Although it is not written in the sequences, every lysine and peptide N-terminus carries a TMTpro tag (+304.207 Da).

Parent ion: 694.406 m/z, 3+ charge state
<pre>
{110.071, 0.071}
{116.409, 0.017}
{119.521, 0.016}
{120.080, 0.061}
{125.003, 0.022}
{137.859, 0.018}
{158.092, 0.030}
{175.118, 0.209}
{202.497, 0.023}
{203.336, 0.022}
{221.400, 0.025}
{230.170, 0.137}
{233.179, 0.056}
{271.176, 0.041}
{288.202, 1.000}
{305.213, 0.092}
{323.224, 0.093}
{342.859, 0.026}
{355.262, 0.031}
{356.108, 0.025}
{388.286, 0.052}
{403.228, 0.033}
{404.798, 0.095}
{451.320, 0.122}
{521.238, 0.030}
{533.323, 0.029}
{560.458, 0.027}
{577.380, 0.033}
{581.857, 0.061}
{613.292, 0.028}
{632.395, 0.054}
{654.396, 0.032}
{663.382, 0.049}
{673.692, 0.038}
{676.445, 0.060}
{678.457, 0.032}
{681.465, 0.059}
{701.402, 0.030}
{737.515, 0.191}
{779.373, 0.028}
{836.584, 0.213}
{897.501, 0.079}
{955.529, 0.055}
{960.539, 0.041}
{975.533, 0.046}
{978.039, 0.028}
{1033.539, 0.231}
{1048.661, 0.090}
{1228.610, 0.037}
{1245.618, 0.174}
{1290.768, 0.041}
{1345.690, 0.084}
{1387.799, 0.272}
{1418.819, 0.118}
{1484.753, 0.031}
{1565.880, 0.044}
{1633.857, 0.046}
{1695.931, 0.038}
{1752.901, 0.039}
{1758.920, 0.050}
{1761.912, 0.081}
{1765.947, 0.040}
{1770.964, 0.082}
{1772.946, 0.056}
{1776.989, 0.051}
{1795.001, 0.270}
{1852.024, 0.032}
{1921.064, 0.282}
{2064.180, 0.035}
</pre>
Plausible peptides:
- KVPDNQQFLDLR (confidence 0.99)
PTMs: only the fixed ones
Share of listed intensity explained: 48%
Bonds covered: 10 of 11
Protein match: GTP-binding protein 2 (Gtpbp2, Q3UJK4)
Protein positions: 163-174
Species: Mus musculus
Measured neutral mass: 2080.196 Da
Ions assigned: 120.080 is imm(F), 158.092 is y1-NH3, 175.118 is y1, 271.176 is y2-NH3, 288.202 is y2, 305.213 is whole tag, 403.228 is y3, 581.857 is b5^2+, 663.382 is y5, 701.402 is b7-NH3^2+, 737.515 is b1, 836.584 is b2, 897.501 is b10^2+, 1033.539 is y8, 1048.661 is b4, 1245.618 is y10, 1290.768 is b6, 1418.819 is b7, 1565.880 is b8

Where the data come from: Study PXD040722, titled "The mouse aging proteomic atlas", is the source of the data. Sample source (organism): Mus musculus. Digest: trypsin. Acquisition instrument: Orbitrap Fusion Lumos.